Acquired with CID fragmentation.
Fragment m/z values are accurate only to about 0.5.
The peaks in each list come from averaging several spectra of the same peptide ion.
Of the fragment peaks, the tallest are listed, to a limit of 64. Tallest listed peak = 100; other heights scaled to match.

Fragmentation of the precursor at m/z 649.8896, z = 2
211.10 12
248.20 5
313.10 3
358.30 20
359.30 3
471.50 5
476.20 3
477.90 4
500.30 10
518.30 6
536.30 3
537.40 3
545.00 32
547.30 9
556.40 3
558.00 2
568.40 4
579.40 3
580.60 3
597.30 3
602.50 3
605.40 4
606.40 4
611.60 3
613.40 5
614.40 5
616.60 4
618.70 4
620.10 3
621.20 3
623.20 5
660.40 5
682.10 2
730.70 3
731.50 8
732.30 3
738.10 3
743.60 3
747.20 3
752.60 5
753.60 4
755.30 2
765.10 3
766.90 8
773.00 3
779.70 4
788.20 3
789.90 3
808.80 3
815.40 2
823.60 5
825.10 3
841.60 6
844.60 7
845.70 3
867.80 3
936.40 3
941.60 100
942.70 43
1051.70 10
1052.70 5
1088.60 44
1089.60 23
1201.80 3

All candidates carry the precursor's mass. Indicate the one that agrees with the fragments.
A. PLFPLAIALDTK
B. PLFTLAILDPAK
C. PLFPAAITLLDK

A, that is, PLFPLAIALDTK. Count of matched b and y ions: 18 for A, 7 for B and 10 for C.

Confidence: high
Peak labels: 211.10 b2+; 248.20 y2+; 358.30 b3+; 359.30 b3+ isotope; 476.20 y4+; 545.00 y10++; 547.30 y5+; 568.40 b5+; 660.40 y6+; 731.50 y7+; 752.60 b7+; 823.60 b8+; 844.60 y8+; 845.70 y8+ isotope; 941.60 y9+; 942.70 y9+ isotope; 1051.70 b10+; 1052.70 b10+ isotope; 1088.60 y10+; 1089.60 y10+ isotope; 1201.80 y11+